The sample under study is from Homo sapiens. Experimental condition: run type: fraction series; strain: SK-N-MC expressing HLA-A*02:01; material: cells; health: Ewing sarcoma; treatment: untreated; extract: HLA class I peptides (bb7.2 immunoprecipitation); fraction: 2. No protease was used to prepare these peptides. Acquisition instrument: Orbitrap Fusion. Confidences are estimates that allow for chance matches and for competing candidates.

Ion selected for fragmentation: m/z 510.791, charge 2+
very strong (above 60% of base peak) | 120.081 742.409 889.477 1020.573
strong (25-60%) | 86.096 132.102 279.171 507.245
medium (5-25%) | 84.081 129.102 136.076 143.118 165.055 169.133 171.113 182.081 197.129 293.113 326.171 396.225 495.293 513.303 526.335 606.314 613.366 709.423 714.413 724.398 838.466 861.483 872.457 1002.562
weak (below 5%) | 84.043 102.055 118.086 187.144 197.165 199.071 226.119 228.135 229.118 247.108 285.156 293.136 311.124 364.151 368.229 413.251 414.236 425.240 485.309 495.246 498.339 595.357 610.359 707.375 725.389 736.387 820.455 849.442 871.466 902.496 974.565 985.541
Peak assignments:
84.04: imm(E-H2O)
84.08: imm(K-NH3)
86.10: imm(L/I)
102.06: imm(E)
120.08: imm(F)
132.10: y1
279.17: y2
285.16: int. LGN
364.15: int. SEF
396.23: b4-NH3
413.25: b4
495.25: y4
498.34: a5
526.34: b5
595.36: b6-H2O
613.37: b6
714.41: a7
724.40: b7-H2O
725.39: b7-NH3
742.41: b7
861.48: a8
871.47: b8-H2O
872.46: b8-NH3
889.48: b8
1020.57: parent
Proposed peptide: KLGNLSEFL
Reliability: 99%
PTMs: none | Chemical formula: C47H77N11O14 | Share of listed intensity explained: 71% | Bond coverage: 5 of 8 | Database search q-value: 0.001 | Precursor neutral mass: 1019.567 Da | Order taken from the database: K1-N4
Probable co-eluting peptide: GLGSVVPVEY (2+), giving b2 171.11, y1 182.08, b3 228.14, y2 311.12, b5 414.24, y4 507.25, b6 513.30, y5 606.31, b7 610.36, b8 709.42, b9 838.47